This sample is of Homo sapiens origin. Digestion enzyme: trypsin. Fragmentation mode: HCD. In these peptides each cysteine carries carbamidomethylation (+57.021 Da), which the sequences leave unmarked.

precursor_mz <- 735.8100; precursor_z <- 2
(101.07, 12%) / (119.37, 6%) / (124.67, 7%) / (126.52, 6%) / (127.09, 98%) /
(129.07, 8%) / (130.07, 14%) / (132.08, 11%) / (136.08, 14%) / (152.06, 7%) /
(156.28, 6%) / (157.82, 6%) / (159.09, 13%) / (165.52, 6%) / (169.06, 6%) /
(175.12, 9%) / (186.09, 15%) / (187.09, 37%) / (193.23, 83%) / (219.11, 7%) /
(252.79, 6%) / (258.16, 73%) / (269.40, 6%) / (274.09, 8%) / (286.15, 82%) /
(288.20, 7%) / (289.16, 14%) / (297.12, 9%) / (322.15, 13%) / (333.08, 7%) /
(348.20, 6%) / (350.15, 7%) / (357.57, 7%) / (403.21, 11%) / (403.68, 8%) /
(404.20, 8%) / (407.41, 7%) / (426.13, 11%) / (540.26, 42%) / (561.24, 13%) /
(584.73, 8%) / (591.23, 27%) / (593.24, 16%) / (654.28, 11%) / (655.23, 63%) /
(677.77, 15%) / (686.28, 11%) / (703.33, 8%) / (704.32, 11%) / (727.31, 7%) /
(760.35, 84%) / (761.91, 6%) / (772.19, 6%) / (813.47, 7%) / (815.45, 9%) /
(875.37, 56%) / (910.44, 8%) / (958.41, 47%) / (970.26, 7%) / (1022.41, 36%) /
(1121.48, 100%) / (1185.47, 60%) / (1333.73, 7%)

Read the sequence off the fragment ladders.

A precursor at m/z 735.8100 with charge 2+ means a neutral mass of 1469.605 Da.

y series, read from the C-terminus, starting from water plus a proton (19.018):
y1 175.12: +156.10 = R
y2 289.16: +114.04 = N
y3 403.21: +114.05 = N
y4 540.26: +137.05 = H
y5 703.33: +163.07 = Y
y6 760.35: +57.02 = G
y7 875.37: +115.02 = D
y8 1022.41: +147.04 = M(+15.99)
y9 1185.47: +163.06 = Y
Subtract the last y ion from the whole peptide (MH+): 285.14 = a gap that fits E + R, or V + W (order open)

These steps get as far as <285.14>YM(ox)DGYHNNR, leaving the gaps open.

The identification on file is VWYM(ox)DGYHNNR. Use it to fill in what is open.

VW weighs 285.148, for the gap of 285.14.
Whole peptide: calculated 1469.615 Da, measured 1469.605.

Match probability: 90%
Peak labels: 1121.48 is y(9)-CH4SO | 760.35 is y(6) | 286.15 is b(2) | 258.16 is a(2) | 1185.47 is y(9) | 875.37 is y(7) | 958.41 is y(8)-CH4SO | 540.26 is y(4) | 1022.41 is y(8) | 593.24 is y(9)^2+ | 677.77 is y(10)-NH3^2+ | 289.16 is y(2) | 136.08 is imm. Y | 322.15 is WY-CO internal | 561.24 is y(9)-CH4SO^2+ | 159.09 is imm. W | 403.21 is y(3) | 654.28 is y(10)-CH4SO^2+ | 686.28 is y(10)^2+ | 426.13 is YM(ox)D internal | 175.12 is y(1) | 703.33 is y(5) | 584.73 is y(9)-NH3^2+ | 350.15 is WY internal